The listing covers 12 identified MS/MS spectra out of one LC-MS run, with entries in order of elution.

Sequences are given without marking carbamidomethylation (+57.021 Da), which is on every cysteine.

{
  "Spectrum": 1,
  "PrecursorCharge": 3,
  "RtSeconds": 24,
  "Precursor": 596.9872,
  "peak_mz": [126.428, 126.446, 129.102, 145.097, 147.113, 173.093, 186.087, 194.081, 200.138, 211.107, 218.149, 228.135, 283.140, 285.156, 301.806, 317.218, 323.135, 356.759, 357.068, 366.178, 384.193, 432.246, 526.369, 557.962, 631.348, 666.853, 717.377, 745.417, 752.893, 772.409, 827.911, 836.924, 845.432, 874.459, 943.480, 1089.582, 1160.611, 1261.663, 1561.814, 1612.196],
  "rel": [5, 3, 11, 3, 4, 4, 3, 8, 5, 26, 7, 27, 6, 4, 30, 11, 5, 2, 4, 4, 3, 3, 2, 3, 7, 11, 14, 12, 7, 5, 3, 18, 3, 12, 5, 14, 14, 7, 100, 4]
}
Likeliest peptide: VQGATATASKEANKDVAK (confidence 99%)
Elemental formula: C74H129N23O28 | Mass error: +1.1 ppm | Backbone bonds with an ion: 14 of 17 | Protein's organism: Sordaria macrospora
Explained peaks:
y16 1561.814
b2 228.135
b2-NH3 211.107
y17-NH3++ 836.924
y14++ 717.377
y11 1160.611
y10 1089.582
y7 745.417
y8 874.459
y1-H2O 129.102
y3 317.218
y13++ 666.853
y15++ 752.893
y12++ 631.348
y2 218.149
y12 1261.663
y16-H2O++ 772.409
a2 200.138
y1 147.113
b3 285.156
internal AT 173.093
y17++ 845.432
internal AT-CO 145.097
y4 432.246
internal QG 186.087

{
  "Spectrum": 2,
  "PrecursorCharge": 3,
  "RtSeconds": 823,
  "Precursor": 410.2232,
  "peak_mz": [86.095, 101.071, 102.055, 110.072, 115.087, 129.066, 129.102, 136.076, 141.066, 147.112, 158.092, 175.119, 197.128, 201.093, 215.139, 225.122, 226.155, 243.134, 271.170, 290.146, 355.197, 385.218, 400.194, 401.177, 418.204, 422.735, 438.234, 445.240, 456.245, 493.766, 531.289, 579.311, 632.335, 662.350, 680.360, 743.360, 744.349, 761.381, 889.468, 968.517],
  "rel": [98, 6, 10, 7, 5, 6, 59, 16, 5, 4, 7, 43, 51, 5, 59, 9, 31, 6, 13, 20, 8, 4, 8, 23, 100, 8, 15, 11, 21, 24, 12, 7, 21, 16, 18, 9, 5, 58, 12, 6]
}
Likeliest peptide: ELPKETIQDR (confidence 99%)
Elemental formula: C52H89N15O19 | Mass error: +1.5 ppm | Backbone bonds with an ion: 8 of 9 | Protein's organism: Sordaria macrospora
Explained peaks:
y3 418.204
immonium L/I 86.095
a2 215.139
y6 761.381
y1 175.119
internal PK 226.155
y8++ 493.766
y3-NH3 401.177
internal PKET 456.245
y5 632.335
y2 290.146
b6-H2O 680.360
y4 531.289
y7 889.468
y7++ 445.240
a1 102.055
b2-H2O 225.122
y3-H2O 400.194
internal PKE 355.197
y1-NH3 158.092
b5-H2O 579.311
b2 243.134
immonium Q 101.071
y8-H2O 968.517
y6-NH3 744.349
y3-NH3++ 201.093

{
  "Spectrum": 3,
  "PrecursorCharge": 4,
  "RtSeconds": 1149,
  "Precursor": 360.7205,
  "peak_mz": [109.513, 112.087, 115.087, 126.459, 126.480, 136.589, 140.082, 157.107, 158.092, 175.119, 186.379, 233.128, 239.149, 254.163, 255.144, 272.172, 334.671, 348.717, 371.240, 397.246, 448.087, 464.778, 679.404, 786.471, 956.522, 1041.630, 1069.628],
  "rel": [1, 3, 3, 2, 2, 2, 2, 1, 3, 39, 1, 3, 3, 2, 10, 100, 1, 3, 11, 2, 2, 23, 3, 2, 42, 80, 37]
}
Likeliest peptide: VRGQVRPYLVPR (confidence 90%)
Elemental formula: C65H110N22O15 | Mass error: +0.5 ppm | Backbone bonds with an ion: 5 of 11 | Protein's organism: Sordaria macrospora
Explained peaks:
y2 272.172
a9 1041.630
y1 175.119
b9 1069.628
y3 371.240
y2-NH3 255.144
y1-NH3 158.092
immonium R-NH3 112.087
b6++ 348.717
b6-NH3 679.404
b2-NH3 239.149
y2-H2O 254.163
y2++ 136.589
b7++ 397.246
y1-H2O 157.107

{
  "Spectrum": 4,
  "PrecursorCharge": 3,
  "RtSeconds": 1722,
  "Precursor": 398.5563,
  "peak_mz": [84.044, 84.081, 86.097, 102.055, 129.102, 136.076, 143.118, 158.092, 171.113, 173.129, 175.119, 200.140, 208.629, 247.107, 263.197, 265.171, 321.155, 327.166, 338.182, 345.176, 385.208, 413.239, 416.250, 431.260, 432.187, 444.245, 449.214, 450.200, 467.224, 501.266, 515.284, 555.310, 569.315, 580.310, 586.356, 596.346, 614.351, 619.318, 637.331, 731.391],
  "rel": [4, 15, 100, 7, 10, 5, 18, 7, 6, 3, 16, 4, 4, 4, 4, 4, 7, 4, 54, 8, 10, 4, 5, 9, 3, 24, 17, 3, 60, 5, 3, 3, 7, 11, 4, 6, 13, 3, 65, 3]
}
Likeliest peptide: SKEVLGLEYR (confidence 99%)
Elemental formula: C53H88N14O17 | Mass error: +1.6 ppm | Backbone bonds with an ion: 7 of 9 | Protein's organism: Sordaria macrospora
Explained peaks:
immonium L/I 86.097
y5 637.331
y3 467.224
y2 338.182
b4 444.245
internal LG-CO 143.118
y3-H2O 449.214
y1 175.119
immonium K-NH3 84.081
b6 614.351
y4 580.310
b3 345.176
y1-NH3 158.092
y2-NH3 321.155
immonium E 102.055
internal LG 171.113
a4 416.250
b9-H2O++ 501.266
immonium Y 136.076
immonium E-H2O 84.044
b3-H2O 327.166
internal LGLE 413.239
a6 586.356
y3-NH3 450.200
y5-H2O 619.318

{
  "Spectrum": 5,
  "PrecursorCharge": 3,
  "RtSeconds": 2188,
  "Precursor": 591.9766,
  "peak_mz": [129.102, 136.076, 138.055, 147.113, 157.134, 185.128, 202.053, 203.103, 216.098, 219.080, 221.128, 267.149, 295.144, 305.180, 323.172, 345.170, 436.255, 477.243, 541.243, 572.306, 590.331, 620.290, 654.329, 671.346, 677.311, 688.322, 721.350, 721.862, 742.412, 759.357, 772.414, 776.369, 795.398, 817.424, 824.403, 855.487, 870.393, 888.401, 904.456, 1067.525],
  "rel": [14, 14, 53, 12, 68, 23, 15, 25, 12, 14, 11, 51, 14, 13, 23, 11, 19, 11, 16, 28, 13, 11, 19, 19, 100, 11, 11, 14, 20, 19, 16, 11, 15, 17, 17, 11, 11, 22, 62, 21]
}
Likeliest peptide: TEPNGSPVHIAVPEGAAK (confidence 90%)
Elemental formula: C77H124N22O26 | Mass error: +1.3 ppm | Backbone bonds with an ion: 5 of 17 | Protein's organism: Sordaria macrospora
Explained peaks:
y6 572.306
a2 203.103
y8 742.412
y16++ 772.414
y1-H2O 129.102
y1 147.113
y9 855.487
Looks chimeric with: AM(+15.99)PGPAISQNIGGEEGTK (3+, m/z 591.62): b2 219.080, y3 305.180, b6 541.243, y6 620.290, b7 654.329, y7 677.311

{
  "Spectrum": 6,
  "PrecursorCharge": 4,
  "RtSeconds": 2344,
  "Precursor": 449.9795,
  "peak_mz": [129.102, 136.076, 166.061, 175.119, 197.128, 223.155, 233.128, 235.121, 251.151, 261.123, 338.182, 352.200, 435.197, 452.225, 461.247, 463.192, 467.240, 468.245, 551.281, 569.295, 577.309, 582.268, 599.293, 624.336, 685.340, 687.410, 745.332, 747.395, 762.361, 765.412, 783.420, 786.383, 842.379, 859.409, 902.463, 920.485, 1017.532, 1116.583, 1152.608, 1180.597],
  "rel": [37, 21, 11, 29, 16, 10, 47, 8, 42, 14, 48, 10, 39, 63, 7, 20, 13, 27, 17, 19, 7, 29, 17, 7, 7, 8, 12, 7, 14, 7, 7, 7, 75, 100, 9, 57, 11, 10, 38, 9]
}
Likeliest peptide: ELKDTTLHPYFNYR (confidence 90%)
Elemental formula: C83H121N21O24 | Mass error: -0.2 ppm | Backbone bonds with an ion: 6 of 13
Explained peaks:
y6 859.409
y6-NH3 842.379
y3 452.225
b8-H2O 920.485
y2 338.182
internal PY-CO 233.128
internal LH 251.151
y3-NH3 435.197
y1 175.119
y4-NH3 582.268
b4-H2O 468.245
immonium Y 136.076
b5-H2O 569.295
y4 599.293
internal PY 261.123
y5 762.361
y5-NH3 745.332
b9-H2O 1017.532
internal TLH 352.200
internal LH-CO 223.155
b10-H2O 1180.597
b4-NH3++ 235.121
b7-H2O 783.420

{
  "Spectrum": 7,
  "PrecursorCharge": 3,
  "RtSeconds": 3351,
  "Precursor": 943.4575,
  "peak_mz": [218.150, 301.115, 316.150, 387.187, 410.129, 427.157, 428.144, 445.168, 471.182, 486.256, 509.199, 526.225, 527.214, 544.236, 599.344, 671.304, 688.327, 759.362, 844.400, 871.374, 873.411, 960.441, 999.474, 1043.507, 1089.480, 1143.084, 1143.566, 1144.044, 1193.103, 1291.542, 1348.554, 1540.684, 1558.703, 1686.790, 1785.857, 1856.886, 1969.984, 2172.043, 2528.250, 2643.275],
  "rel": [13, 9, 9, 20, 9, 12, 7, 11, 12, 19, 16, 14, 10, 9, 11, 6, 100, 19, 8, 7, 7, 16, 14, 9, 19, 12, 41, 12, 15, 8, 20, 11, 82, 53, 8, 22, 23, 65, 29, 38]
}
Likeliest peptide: NADGSVISDLAVKPLGSDESNAPGSNDAK (confidence 99%)
Elemental formula: C116H190N34O48 | Mass error: +1.2 ppm | Backbone bonds with an ion: 18 of 28 | Protein's organism: Sordaria macrospora
Explained peaks:
y7 688.327
y16 1558.703
y22 2172.043
y17 1686.790
y27 2643.275
y26 2528.250
y20 1969.984
y19 1856.886
y14 1348.554
internal SDLA 387.187
y8 759.362
y11 1089.480
y10 960.441
b6-H2O 526.225
y2 218.150
internal PGSND 471.182
b5-H2O 427.157
y16-H2O 1540.684
b5 445.168
b6-NH3 527.214
y3-NH3 316.150
b6 544.236
b11 1043.507
b3 301.115
y18 1785.857
y13 1291.542
y9 873.411
b5-NH3 428.144
y7-NH3 671.304

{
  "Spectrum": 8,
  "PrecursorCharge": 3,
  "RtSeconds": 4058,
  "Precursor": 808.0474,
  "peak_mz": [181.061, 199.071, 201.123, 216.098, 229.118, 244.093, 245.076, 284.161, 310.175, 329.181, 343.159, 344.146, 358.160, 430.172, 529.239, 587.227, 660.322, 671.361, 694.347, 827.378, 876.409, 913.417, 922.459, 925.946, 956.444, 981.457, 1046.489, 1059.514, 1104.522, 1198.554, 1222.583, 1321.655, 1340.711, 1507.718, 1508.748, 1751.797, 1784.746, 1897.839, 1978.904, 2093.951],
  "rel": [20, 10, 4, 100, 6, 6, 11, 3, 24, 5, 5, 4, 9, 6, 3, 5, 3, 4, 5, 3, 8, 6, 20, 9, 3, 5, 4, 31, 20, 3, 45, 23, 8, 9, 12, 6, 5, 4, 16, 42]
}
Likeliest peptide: SQIDEVNEWVYHDINNGVYK (confidence 99%)
Elemental formula: C108H156N28O36 | Mass error: -1.4 ppm | Backbone bonds with an ion: 9 of 19 | Protein's organism: Sordaria macrospora
Explained peaks:
b2 216.098
y10 1222.583
y17 2093.951
y9 1059.514
y2 310.175
y11 1321.655
y8 922.459
internal DE 245.076
b2-NH3 199.071
internal IDE 358.160
y12 1507.718
internal NEW 430.172
internal NE 244.093
internal ID 229.118
y6 694.347
internal EVN 343.159
b3 329.181
y16-NH3++ 981.457
internal ID-CO 201.123
internal DEV 344.146
internal VNEW 529.239

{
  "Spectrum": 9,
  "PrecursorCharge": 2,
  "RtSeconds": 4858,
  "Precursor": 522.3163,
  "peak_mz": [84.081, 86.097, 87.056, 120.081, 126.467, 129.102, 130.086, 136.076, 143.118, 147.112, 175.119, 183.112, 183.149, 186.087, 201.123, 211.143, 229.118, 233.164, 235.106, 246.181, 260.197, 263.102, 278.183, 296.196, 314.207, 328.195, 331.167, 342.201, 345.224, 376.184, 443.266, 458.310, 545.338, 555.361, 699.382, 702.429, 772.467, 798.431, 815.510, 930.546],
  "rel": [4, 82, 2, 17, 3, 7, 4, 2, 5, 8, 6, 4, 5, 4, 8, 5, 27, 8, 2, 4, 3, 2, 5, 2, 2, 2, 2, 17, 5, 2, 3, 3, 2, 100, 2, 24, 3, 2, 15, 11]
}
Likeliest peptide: IDLFPIIGR (confidence 99%)
Elemental formula: C50H82N12O12 | Mass error: +0.5 ppm | Backbone bonds with an ion: 7 of 8 | Protein's organism: Sordaria macrospora
Explained peaks:
y5 555.361
immonium L/I 86.097
b2 229.118
y6 702.429
b3 342.201
immonium F 120.081
y7 815.510
y8 930.546
a2 201.123
y1 175.119
internal PI 211.143
y3 345.224
y5++ 278.183
internal PI-CO 183.149
y4 458.310
internal DLF 376.184
a3 314.207
y3-NH3 328.195

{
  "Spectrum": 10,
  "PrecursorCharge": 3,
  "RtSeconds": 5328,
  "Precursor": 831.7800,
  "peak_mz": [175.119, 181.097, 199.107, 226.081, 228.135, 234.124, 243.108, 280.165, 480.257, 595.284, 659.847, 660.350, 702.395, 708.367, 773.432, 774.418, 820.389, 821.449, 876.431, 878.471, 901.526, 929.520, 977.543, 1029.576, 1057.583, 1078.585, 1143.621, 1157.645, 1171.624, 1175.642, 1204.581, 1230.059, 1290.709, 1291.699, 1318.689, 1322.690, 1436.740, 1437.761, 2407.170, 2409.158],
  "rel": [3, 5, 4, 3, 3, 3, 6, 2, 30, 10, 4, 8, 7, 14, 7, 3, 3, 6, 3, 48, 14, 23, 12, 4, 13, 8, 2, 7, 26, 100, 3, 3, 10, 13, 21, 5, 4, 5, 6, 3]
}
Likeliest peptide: LRDLGFAGVQNFPTVGLIDGTFR (confidence 99%)
Elemental formula: C114H177N31O32 | Mass error: +0.2 ppm | Backbone bonds with an ion: 14 of 22 | Protein's organism: Sordaria macrospora
Explained peaks:
y11 1175.642
y8 878.471
y4 480.257
b11 1171.624
b9 929.520
b12 1318.689
y6 708.367
a9 901.526
b10 1057.583
y9 977.543
y5 595.284
y10 1078.585
b7 773.432
y11-H2O 1157.645
b6 702.395
y7 821.449
internal QN 243.108
internal PT-H2O 181.097
y13 1436.740
internal PT 199.107
b12++ 659.847
y1 175.119
internal VQ 228.135
a11 1143.621

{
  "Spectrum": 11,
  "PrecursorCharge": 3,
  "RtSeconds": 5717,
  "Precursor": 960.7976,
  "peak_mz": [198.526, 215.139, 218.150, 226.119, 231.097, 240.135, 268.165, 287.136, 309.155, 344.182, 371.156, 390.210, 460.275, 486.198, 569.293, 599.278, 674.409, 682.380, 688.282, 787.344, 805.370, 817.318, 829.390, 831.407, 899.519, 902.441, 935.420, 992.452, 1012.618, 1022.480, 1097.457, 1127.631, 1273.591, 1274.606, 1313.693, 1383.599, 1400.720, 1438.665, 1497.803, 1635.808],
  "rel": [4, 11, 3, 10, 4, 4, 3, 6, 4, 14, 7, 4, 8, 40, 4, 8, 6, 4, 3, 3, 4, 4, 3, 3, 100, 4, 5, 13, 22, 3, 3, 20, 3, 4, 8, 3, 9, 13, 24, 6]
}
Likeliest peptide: VSATEWMEYTGQPSWDLPQTIELAK (confidence 90%)
Elemental formula: C130H194N30O42S | Mass error: +0.8 ppm | Backbone bonds with an ion: 11 of 24 | Protein's organism: Sordaria macrospora
Explained peaks:
y8 899.519
internal PSWD 486.198
y13 1497.803
y9 1012.618
y10 1127.631
internal TIE 344.182
internal TI 215.139
internal QP 226.119
y12 1400.720
y4 460.275
internal PSWDL 599.278
y11 1313.693
internal TGQ 287.136
y6 674.409
internal PQTIEL 682.380
b7 805.370
b3-H2O 240.135
internal PQTIE 569.293
internal TE 231.097
b9 1097.457
y2 218.150
b12 1383.599
b7-H2O 787.344

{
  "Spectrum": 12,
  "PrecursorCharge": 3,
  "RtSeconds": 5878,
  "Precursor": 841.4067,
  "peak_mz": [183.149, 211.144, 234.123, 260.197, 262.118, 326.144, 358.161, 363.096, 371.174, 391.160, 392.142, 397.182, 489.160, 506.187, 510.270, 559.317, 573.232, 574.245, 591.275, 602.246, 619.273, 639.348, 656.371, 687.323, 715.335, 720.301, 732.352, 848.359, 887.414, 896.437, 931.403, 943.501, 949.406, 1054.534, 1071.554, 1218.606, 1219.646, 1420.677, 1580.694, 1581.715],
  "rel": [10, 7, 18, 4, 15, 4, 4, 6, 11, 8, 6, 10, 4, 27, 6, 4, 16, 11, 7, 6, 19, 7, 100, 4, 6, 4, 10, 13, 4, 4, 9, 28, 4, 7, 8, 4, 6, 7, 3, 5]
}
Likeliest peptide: NFEDILPLCSDFQTWPNNALK (confidence 99%)
Elemental formula: C114H168N28O35S | Mass error: +1.4 ppm | Backbone bonds with an ion: 13 of 20 | Protein's organism: Sordaria macrospora
Explained peaks:
y6 656.371
y8 943.501
b4 506.187
b5 619.273
a2 234.123
internal PLCSD 573.232
b2 262.118
internal PLC 371.174
b6 732.352
internal LP-CO 183.149
internal PNNA 397.182
y9 1071.554
b3 391.160
a5 591.275
y12 1420.677
internal LP 211.144
y9-NH3 1054.534
y6-NH3 639.348
internal PNNAL 510.270
b5-NH3 602.246
internal FED 392.142
b6-NH3 715.335
internal CSD 363.096
internal PNN 326.144
y5 559.317
b4-NH3 489.160
internal PLCSDF 720.301
y15-NH3++ 887.414
y2 260.197
internal EDI 358.161
y10 1218.606
y13 1580.694

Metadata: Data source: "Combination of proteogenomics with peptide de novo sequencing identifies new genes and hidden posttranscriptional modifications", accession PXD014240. organism=Sordaria macrospora. Sample details: strain: R19027 (wild type); genotype: wild type; genome: PRJNA391581; material: mycelium; time: 7 days; medium: BMM liquid medium; method: trypsin digestion, pH 8. The sample was digested using trypsin.